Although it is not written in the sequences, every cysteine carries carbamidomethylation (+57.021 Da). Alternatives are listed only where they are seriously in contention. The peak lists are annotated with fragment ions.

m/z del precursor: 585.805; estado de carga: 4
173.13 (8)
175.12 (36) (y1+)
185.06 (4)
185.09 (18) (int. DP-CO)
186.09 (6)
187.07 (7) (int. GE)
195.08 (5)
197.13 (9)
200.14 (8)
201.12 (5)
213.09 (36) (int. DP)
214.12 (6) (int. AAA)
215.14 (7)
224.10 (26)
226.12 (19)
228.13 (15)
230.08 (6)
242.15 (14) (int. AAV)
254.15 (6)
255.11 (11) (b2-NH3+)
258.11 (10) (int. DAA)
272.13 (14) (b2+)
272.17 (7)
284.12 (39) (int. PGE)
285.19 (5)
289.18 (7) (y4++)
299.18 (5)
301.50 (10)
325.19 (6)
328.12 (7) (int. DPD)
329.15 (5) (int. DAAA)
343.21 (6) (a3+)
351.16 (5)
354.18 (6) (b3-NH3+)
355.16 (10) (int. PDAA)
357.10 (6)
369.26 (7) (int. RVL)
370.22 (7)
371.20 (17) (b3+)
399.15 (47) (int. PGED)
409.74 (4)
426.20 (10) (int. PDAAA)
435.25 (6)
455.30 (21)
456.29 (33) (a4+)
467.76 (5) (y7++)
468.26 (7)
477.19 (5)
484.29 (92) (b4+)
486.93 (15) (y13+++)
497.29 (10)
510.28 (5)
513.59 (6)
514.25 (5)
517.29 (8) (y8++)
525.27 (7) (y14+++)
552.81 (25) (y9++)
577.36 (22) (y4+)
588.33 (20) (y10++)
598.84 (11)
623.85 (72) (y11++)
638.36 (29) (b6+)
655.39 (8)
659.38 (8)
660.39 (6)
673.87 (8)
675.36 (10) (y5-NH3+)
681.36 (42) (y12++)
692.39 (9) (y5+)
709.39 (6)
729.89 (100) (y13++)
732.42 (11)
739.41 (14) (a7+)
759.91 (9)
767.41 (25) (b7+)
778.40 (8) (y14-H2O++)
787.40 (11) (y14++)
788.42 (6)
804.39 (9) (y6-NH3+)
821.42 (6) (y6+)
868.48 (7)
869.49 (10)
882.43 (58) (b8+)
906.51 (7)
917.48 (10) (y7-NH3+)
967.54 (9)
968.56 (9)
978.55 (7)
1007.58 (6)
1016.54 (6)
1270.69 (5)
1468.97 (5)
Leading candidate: DRVLPGEDPDAAAVLEDVFRR, probability 99%
Modifications: none | Calculated monoisotopic mass: 2339.1870 Da | Share of listed intensity explained: 71% | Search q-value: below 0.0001 | Stretches of unproven order: D1-R2, P5-G6, V18-R20

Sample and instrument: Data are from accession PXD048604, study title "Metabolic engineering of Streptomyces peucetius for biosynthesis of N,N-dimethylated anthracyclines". organism=Streptomyces peucetius subsp. caesius. Digestion protease: trypsin. Fragmentation was carried out by HCD, with Q Exactive HF as the instrument.